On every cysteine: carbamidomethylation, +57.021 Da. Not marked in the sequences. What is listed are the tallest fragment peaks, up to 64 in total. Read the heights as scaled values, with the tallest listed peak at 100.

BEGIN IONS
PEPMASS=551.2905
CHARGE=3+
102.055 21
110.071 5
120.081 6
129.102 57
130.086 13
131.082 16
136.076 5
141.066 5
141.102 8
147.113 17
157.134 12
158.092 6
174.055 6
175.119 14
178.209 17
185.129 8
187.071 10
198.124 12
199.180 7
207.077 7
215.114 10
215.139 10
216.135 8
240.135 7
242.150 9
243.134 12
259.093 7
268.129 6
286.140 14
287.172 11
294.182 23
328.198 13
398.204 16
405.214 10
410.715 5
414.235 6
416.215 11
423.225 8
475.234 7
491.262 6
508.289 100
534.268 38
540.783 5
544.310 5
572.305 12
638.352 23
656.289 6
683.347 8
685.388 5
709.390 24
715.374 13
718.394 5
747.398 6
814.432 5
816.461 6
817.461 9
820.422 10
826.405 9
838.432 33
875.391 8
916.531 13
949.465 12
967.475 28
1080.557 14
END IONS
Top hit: unknown
Measured neutral mass: 1650.850 Da

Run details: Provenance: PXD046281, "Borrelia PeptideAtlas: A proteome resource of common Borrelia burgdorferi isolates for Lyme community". Species of origin: Borreliella burgdorferi.